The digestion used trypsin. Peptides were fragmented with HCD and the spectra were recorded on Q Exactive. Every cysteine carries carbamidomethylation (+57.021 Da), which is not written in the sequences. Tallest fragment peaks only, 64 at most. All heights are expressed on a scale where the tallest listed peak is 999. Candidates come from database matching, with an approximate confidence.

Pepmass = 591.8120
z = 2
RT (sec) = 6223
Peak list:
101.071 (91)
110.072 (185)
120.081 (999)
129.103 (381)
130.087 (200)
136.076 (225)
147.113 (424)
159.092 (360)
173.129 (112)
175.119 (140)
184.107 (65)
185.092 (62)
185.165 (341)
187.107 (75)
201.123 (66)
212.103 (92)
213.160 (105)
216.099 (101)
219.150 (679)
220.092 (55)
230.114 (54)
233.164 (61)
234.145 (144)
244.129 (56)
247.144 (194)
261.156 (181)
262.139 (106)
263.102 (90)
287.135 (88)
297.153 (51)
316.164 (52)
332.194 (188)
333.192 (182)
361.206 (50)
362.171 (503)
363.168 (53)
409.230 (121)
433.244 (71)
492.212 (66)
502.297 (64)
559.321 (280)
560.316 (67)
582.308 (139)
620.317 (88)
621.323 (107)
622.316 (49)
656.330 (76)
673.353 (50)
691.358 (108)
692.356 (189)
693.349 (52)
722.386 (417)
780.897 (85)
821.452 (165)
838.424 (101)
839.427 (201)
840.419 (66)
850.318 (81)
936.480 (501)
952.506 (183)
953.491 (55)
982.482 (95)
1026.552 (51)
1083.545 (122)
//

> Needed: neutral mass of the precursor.
By the relation M = (m/z − 1.00728) × 2, M is 1181.609 Da.

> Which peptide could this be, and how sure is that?
VFDVYGGIANK, confident, 99%

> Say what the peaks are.
120.081 (imm. F), 129.103 (y_1-18), 130.087 (y_1-17), 136.076 (imm. Y), 147.113 (y_1), 219.150 (a_2), 244.129 (y_2-17), 247.144 (b_2), 261.156 (y_2), 263.102 (int(FD)), 332.194 (y_3), 362.171 (b_3), 502.297 (y_5), 559.321 (y_6), 722.386 (y_7), 821.452 (y_8), 936.480 (y_9), 1083.545 (y_10)

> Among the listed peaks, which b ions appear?
b2 and b3.

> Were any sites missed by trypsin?
Missed sites: 0.

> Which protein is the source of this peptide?
Annexin (ANXA4, A0A8V0Z731, Gallus gallus), residues 222 to 232.

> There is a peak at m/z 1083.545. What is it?
That's y_10 at m/z 1083.545, in other words the last 10 residues (FDVYGGIANK), charge 1+.